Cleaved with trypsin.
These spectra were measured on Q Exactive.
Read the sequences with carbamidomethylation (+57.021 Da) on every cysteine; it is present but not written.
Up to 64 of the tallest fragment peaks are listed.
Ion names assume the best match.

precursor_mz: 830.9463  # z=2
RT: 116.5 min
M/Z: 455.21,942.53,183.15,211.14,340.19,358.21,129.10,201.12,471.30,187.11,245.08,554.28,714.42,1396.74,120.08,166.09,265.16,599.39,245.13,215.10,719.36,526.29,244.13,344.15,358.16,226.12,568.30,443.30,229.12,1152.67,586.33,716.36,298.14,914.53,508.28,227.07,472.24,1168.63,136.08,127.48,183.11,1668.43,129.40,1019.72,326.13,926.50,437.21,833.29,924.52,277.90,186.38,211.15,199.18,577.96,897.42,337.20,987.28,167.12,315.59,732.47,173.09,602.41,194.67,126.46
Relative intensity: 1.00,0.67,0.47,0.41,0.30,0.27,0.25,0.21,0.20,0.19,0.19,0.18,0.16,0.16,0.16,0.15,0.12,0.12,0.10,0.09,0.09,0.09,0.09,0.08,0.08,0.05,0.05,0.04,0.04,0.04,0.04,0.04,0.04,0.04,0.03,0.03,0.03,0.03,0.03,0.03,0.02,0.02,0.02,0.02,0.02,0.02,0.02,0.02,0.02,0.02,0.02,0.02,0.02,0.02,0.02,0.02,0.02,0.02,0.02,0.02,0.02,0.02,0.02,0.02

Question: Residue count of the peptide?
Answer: Residues: 14.

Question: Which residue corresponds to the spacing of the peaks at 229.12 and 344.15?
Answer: Observed difference: 115.03. Matching residue: aspartate (D). Residue mass: 115.03.

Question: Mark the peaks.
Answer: 166.09 is y1 +F | 265.16 is y2 +V | 719.36 is y6 | 229.12 is b2 +DL | 344.15 is b3 +D | 472.24 is b4 +K | 716.36 is b6 +PF | 942.53 is b8 +LL | 1152.67 is b10 +PI | 1396.74 is b12 +ED | 326.13 is b3-H2O | 455.21 is b4-NH3 | 924.52 is b8-H2O | 201.12 is a2 | 914.53 is a8 | 183.15 is internal LP-CO | 187.11 is internal DV-CO | 211.14 is internal LP | 215.10 is internal DV | 227.07 is internal ED-H2O | 244.13 is internal DK | 245.08 is internal ED | 245.13 is internal PF | 340.19 is internal PIE | 358.16 is internal IED | 358.21 is internal PFL | 471.30 is internal PFLL | 554.28 is internal PIEDV | 120.08 is imm. F

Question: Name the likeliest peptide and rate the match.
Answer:
  DLDKPFLLPIEDVF (prob. 99%)

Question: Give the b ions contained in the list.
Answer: b2, b3, b4, b6, b8, b10 and b12.

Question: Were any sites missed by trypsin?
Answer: No site was missed.

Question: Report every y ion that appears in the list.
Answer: y1, y2 and y6.